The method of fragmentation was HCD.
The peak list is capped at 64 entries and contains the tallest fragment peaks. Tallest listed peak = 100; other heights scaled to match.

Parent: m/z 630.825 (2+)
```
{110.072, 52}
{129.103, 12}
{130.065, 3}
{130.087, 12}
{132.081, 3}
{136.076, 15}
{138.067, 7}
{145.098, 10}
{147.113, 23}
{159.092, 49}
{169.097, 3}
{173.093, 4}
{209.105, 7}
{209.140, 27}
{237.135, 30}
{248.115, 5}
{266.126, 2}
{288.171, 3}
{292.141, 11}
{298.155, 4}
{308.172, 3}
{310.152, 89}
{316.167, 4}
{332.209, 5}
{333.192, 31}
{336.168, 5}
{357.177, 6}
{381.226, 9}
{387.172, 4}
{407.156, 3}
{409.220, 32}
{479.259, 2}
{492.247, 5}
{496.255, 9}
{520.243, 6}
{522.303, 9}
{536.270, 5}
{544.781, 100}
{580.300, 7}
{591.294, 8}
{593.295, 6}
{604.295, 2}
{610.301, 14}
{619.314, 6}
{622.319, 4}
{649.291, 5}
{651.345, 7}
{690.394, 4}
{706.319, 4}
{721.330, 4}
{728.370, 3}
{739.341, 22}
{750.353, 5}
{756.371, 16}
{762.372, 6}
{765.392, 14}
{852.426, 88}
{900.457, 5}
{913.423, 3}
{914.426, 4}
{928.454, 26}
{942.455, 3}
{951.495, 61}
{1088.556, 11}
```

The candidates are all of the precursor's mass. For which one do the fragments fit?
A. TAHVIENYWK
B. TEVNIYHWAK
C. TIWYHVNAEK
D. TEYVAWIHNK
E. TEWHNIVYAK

Pick A, TAHVIENYWK. How many b and y ions does each candidate match? 17 for A, 3 for B, 2 for C, 3 for D and 2 for E.

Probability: 99%
Fragment matches: 147.113 = y(1)+ | 333.192 = y(2)+ | 496.255 = y(3)+ | 610.301 = y(4)+ | 739.341 = y(5)+ | 852.426 = y(6)+ | 951.495 = y(7)+ | 1088.556 = y(8)+ | 544.781 = y(8)++ | 580.300 = y(9)++ | 173.093 = b(2)+ | 310.152 = b(3)+ | 409.220 = b(4)+ | 522.303 = b(5)+ | 651.345 = b(6)+ | 765.392 = b(7)+ | 928.454 = b(8)+ | 129.103 = y(1)-H2O+ | 130.087 = y(1)-NH3+ | 316.167 = y(2)-NH3+ | 721.330 = y(5)-H2O+ | 536.270 = y(8)-NH3++ | 292.141 = b(3)-H2O+ | 145.098 = a(2)+ | 381.226 = a(4)+ | 900.457 = a(8)+ | 209.105 = AH internal | 209.140 = HV-CO internal | 237.135 = HV internal | 308.172 = AHV internal | 357.177 = IEN internal | 407.156 = ENY internal | 479.259 = HVIE internal | 520.243 = IENY internal | 110.072 = immonium H | 136.076 = immonium Y | 159.092 = immonium W